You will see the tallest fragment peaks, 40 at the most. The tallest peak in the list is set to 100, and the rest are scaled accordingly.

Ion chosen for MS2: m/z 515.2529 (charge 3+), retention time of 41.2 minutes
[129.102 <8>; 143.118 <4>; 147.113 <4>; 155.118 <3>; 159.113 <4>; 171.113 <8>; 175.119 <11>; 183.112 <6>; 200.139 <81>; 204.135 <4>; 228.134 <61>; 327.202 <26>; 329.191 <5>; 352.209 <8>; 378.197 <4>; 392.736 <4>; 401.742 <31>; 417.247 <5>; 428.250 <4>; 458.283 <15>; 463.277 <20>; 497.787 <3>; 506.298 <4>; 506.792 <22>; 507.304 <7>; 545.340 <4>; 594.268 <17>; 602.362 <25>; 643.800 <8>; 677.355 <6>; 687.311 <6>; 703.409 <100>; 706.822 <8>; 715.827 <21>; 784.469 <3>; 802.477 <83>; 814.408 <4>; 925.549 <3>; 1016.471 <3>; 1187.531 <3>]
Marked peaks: 129.102 (y1-H2O), 143.118 (a2), 147.113 (y1), 171.113 (b2), 204.135 (y2), 378.197 (y4), 594.268 (y12^2), 643.800 (y13^2), 677.355 (y7), 687.311 (y14^2), 706.822 (y15-H2O^2), 715.827 (y15^2), 814.408 (y8), 1016.471 (y10), 1187.531 (y12)
ID: IGSVGNSDHGLESSGK
Est. probability: 0.99
Molecular formula: C62H102N20O26
Precursor error: +6.1 ppm
Explained intensity: 17%
Cleavage: one end was not made by the enzyme
Order not fixed by the main ion series: G5-N6, S7-D8, G10-E12

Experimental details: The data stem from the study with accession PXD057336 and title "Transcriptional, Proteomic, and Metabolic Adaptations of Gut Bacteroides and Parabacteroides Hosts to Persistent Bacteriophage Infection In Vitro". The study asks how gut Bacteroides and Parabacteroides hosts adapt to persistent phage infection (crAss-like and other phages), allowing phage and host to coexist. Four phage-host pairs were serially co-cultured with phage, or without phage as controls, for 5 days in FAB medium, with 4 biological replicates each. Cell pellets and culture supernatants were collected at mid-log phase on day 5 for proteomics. Protein cleavage by trypsin. MS2 spectra: HCD, acquired on Orbitrap Exploris 480.